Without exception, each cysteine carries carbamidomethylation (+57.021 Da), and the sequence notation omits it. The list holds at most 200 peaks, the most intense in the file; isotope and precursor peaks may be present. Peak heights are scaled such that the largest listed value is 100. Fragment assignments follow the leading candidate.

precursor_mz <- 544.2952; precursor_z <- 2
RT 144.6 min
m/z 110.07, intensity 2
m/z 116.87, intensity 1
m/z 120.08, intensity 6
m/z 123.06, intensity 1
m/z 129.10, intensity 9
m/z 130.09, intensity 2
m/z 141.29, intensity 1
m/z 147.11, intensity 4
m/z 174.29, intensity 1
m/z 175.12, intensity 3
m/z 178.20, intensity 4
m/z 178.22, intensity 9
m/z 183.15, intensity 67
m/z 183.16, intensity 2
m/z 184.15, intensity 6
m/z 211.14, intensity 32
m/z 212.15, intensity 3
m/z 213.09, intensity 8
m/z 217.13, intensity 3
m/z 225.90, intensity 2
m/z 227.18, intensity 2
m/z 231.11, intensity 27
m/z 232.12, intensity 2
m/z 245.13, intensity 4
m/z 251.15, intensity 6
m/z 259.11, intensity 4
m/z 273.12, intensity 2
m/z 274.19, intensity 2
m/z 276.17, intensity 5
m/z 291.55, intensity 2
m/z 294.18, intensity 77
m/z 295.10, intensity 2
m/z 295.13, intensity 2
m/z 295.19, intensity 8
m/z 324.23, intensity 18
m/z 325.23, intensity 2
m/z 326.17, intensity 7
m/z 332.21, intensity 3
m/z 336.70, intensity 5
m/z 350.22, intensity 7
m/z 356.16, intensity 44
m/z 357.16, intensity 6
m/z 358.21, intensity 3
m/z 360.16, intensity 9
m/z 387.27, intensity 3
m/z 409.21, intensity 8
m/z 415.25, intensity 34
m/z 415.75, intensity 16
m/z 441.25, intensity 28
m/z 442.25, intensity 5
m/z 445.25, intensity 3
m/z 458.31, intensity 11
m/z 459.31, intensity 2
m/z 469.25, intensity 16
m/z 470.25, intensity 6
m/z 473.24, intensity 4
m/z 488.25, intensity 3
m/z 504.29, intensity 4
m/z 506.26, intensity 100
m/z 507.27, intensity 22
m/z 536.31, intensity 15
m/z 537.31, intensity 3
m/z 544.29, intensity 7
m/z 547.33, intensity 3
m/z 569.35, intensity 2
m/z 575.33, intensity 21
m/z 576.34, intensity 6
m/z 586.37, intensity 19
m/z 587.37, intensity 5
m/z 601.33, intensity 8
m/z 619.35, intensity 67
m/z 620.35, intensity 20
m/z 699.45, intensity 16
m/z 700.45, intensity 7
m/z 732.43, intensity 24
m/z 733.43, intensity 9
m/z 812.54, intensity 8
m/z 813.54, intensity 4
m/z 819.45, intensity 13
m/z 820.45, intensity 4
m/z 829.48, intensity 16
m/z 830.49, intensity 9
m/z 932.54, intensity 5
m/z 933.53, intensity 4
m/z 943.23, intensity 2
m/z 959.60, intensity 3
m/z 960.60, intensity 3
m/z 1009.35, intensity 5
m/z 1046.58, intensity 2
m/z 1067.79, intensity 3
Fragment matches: 147.11 y1 +K | 294.18 y2 +F | 409.21 y3 +D | 506.26 y4 +P | 619.35 y5 +L | 732.43 y6 +I | 829.48 y7 +P | 415.25 y7(2+) | 259.11 b2 +(-17.03)-QF | 356.16 b3 +P | 469.25 b4 +I | 129.10 y1-H2O | 130.09 y1-NH3 | 276.17 y2-H2O | 488.25 y4-H2O | 601.33 y5-H2O | 231.11 a2 | 441.25 a4 | 183.15 int PI-CO | 211.14 int PI | 213.09 int PD | 217.13 int FP-CO | 227.18 int IL | 245.13 int FP | 324.23 int PIL | 326.17 int LPD | 358.21 int FPI | 360.16 int PDF | 473.24 int LPDF | 536.31 int PILPD | 120.08 imm. F | 184.15 int PI-CO 13C | 212.15 int PI 13C | 232.12 a2 13C | 295.19 y2 13C | 325.23 int PIL 13C | 357.16 b3 13C | 415.75 y7(2+) 13C | 442.25 a4 13C | 470.25 b4 13C | 507.27 y4 13C | 537.31 int PILPD 13C | 620.35 y5 13C | 733.43 y6 13C | 830.49 y7 13C
Leading candidate: (-17.03)-QFPILPDFK
Confidence: almost certain, 99%
Mods: cyclisation to pyroglutamate on the N-terminus | Molecular formula: C55H78N10O13 | Calculated monoisotopic mass: 1086.5750 Da | Error: +0.8 ppm | Matched intensity: 78% | Bond coverage: 7 of 8 | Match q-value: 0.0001 | Source protein: Heparin cofactor 2 (SERPIND1, F6XIG8) | Residues: 229-237 | Protein's organism: Macaca mulatta
Looks chimeric with: HLVPGAPFLLQALVR, 3+, precursor 544.33. Ions: 175.12 y1 | 251.15 b2 | 274.19 y2 | 350.22 b3 | 387.27 y3 | 458.31 y4 | 504.29 b5 | 575.33 b6 | 586.37 y5 | 699.45 y6 | 812.54 y7 | 819.45 b8 | 932.54 b9

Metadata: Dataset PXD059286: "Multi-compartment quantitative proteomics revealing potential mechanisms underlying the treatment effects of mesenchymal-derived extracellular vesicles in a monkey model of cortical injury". Source organism: Macaca mulatta. Conditions of this sample: material: depleted plasma; health: cortical injury of primary motor cortex; time: 14 days after injury (before second infusion). Protease: trypsin. The instrument was Orbitrap Fusion Lumos, and the fragmentation method was HCD.